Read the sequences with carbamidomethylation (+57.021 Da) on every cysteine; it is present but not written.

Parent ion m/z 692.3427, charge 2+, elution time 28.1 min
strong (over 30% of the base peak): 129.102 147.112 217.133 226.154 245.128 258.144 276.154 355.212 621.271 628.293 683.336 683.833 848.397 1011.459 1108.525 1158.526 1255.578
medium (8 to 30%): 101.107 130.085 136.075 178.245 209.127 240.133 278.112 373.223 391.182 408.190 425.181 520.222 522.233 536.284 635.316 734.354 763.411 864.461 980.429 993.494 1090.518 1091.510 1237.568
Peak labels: a1 101.107, y1-H2O 129.102, y1-NH3 130.085, immonium Y 136.075, y1 147.112, b2-NH3 209.127, int PF-CO 217.133, b2 226.154, int PF 245.128, y2-H2O 258.144, y2 276.154, int YN 278.112, b3-H2O 355.212, b3 373.223, y3 391.182, int PFY 408.190, int FYN 425.181, y4 520.222, int PFYN 522.233, b4 536.284, y5 621.271, y10²⁺ 628.293, int PFYNI 635.316, prec-H2O²⁺ 683.336, prec-NH3²⁺ 683.833, y6 734.354, b6 763.411, y7 848.397, b7 864.461, b8 993.494, y8 1011.459, b9-H2O 1090.518, b9-NH3 1091.510, b9 1108.525, y9 1158.526, b10 1237.568, y10 1255.578
First choice: KPFYNITEDEK (confidence 0.99)
Mods: none
Monoisotopic mass: 1382.6718 Da
Precursor mass error: -0.7 ppm
Bonds covered: 10 of 10

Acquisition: The sample analysed here came from Prevotella intermedia ATCC 25611 = DSM 20706. Sample details: strain: ATCC 25611; medium: brain-heart infusion and tryptic soy broth with hemin, vitamin K and cysteine; time: 24 h growth. The protein sample was treated with trypsin for digestion. Acquired on Orbitrap Fusion Lumos with HCD.